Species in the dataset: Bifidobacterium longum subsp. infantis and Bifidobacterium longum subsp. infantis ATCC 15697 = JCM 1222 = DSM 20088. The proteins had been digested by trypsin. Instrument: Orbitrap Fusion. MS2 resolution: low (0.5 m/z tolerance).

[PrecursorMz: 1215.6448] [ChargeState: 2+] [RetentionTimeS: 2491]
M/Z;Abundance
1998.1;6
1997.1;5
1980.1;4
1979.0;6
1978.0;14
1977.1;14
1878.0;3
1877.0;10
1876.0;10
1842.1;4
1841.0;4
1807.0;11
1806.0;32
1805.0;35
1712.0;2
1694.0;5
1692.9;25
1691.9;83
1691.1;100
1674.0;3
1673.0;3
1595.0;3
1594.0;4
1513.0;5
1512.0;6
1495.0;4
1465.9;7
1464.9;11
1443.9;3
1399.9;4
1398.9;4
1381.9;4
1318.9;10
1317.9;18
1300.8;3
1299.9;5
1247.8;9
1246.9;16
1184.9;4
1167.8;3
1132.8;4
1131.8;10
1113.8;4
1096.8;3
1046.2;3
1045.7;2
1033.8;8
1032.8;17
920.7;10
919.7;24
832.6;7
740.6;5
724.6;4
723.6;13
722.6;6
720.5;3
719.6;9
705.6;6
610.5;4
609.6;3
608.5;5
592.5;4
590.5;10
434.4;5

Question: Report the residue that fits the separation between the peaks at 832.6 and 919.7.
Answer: A difference of 87.1 is observed; it matches serine (S), residue mass 87.0.

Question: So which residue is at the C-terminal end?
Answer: Lysine, symbol K.

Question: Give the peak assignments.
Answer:
- y16, 1691.1
- y16 isotope, 1691.9
- y17, 1805.0
- y17 isotope, 1806.0
- y9, 919.7
- y13, 1317.9
- y10, 1032.8
- y12, 1246.9
- y19 isotope, 1978.0
- y19, 1977.1
- b8-NH3, 723.6
- y14, 1464.9
- y11, 1131.8
- y18 isotope, 1877.0
- y6, 590.5
- y18, 1876.0
- y9 isotope, 920.7
- y13 isotope, 1318.9
- y7, 719.6
- y12 isotope, 1247.8
- y10 isotope, 1033.8
- y14 isotope, 1465.9
- y8, 832.6
- b8-H2O, 722.6
- b15, 1512.0
- b20 isotope, 1998.1
- b8, 740.6
- y4, 434.4
- b7-H2O, 608.5
- b20, 1997.1
- b15 isotope, 1513.0
- b8-NH3 isotope, 724.6
- y11 isotope, 1132.8
- b14, 1398.9
- y15, 1594.0
- b11, 1113.8
- b14-NH3, 1381.9
- b15-NH3, 1495.0
- b12, 1184.9
- b14 isotope, 1399.9
- y16-H2O, 1673.0
- b11-NH3, 1096.8
- b12-NH3, 1167.8
- y15 isotope, 1595.0
- y7 isotope, 720.5
- b17, 1712.0
- y20++, 1045.7

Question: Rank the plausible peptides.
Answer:
1) GIGIITANPEFADVLSLEGVADTK (0.99)